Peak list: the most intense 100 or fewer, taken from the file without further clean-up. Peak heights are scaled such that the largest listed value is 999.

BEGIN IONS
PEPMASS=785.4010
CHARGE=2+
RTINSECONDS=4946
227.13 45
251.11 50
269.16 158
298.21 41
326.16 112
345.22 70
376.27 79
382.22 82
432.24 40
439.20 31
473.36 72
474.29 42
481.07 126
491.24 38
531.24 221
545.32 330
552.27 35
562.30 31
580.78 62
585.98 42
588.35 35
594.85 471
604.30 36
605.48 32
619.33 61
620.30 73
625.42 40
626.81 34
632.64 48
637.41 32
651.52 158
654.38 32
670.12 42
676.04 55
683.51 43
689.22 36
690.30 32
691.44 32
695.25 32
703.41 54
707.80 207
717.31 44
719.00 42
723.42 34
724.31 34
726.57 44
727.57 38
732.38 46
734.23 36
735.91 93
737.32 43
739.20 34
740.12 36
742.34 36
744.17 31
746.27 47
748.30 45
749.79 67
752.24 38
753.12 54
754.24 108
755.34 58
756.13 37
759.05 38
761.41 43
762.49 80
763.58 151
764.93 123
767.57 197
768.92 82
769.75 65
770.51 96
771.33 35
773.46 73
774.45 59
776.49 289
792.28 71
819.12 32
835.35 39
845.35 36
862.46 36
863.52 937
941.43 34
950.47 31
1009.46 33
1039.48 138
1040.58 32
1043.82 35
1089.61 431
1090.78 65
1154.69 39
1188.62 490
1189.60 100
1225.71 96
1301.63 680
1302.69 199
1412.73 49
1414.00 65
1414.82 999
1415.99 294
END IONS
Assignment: [TMT6plex]-WDTC[Carbamidomethyl]APEVILH
How sure: 95%
Runners-up: none found
Modified residues: a TMT 6/10/11-plex tag on the N-terminus and carbamidomethylation on C4; Share of listed intensity explained: 51%; Backbone bonds with an ion: 8 of 10; Protein: 3'(2'),5'-bisphosphate nucleotidase 1 (BPNT1, O95861); Position in protein: 246-256; Protein's organism: Homo sapiens; Cleavage: one end was not made by the enzyme; Residues the ladder does not order: T3-C4, P6-E7
What each peak is:
269.16 y2
382.22 y3
481.07 y4
1039.48 y9
1154.69 y10
531.24 b2
792.28 b4
863.52 b5
1089.61 b7
1188.62 b8
1301.63 b9
1414.82 b10
845.35 b5-H2O
604.30 a3
776.49 precursor-H2O++
1040.58 y9 M+1
1090.78 b7 M+1
1189.60 b8 M+1
1302.69 b9 M+1
1415.99 b10 M+1

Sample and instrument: The origin of the sample is Homo sapiens. BALF supernatant filtered, concentrated, albumin/IgG depleted, acetone precipitated, FASP trypsin digestion, TMT 10-plex labelling, pooled, C18 StageTip high-pH fractionation (10 fractions); nanoLC C18, Orbitrap Fusion Lumos, positive DDA SPS-MS3. Experimental condition: material: bronchoalveolar lavage fluid supernatant; mixed groups: active TB pretreatment and end of treatment in one TMT set; extract: albumin and IgG depleted, C18 StageTip fractionated peptides; fraction: fraction 3. The protein sample was treated with trypsin for digestion. Which instrument and fragmentation? Orbitrap Fusion Lumos and CID. Fragments were measured at unit resolution, so match them within 0.5 m/z.